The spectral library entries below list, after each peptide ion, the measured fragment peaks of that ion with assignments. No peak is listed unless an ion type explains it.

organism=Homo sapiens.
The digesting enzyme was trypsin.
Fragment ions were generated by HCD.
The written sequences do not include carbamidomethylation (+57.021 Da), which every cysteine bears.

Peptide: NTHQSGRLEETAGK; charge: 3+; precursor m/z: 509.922
110.071	76	Imm-H
129.066	6	int AG
129.102	93	y_1-H2O
130.087	37	y_1-NH3
147.113	40	y_1
186.123	20	y_2-H2O
187.108	6	y_2-NH3
188.103	38	a_2
204.134	44	y_2
216.098	18	b_2
221.104	6	int TH-H2O
239.114	15	int TH
266.124	16	int HQ
275.171	14	y_3
335.148	11	b_3-H2O
353.156	13	b_3
376.220	16	y_4
438.225	79	y_12^3+
471.907	21	y_13^3+
472.243	23	y_9-NH3^2+
503.918	35	p-H2O^3+
504.248	48	p-NH3^3+
504.583	53	p-NH3^3+ isotope
524.276	51	y_10^2+
576.776	11	b_10^2+
579.299	16	y_11-H2O^2+
579.798	30	y_11-NH3^2+
588.304	91	y_11^2+
618.782	6	b_11-NH3^2+
627.301	13	b_11^2+
634.305	6	y_6
654.310	6	b_12-NH3^2+
656.834	100	y_12^2+
682.821	6	b_13-NH3^2+
707.354	12	y_13^2+
1047.532	19	y_10
1175.606	6	y_11
Match confidence: 99%

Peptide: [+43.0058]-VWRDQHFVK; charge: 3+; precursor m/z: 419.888
110.072	32	Imm-H
115.087	100	a_1
120.081	45	Imm-F
129.102	39	y_1-H2O
130.086	36	y_1-NH3
143.082	16	b_1
147.113	44	y_1
159.092	12	Imm-W
228.171	5	y_2-H2O
246.181	21	y_2
265.658	7	y_4^2+
285.134	6	int HF
321.176	21	y_5-NH3^2+
329.687	4	y_5^2+
393.250	17	y_3
413.194	4	int QHF
414.213	13	p-NH3^3+
424.695	7	b_6-NH3^2+
433.209	10	b_6^2+
458.215	12	int WRD
465.250	9	y_7^2+
498.229	6	b_7-NH3^2+
530.310	8	y_4
549.782	11	y_8-NH3^2+
558.290	88	y_8^2+
583.263	10	b_4-NH3
586.274	6	int WRDQ
600.289	27	b_4
711.320	6	b_5-NH3
728.347	16	b_5
848.374	7	b_6-NH3
Match confidence: 99%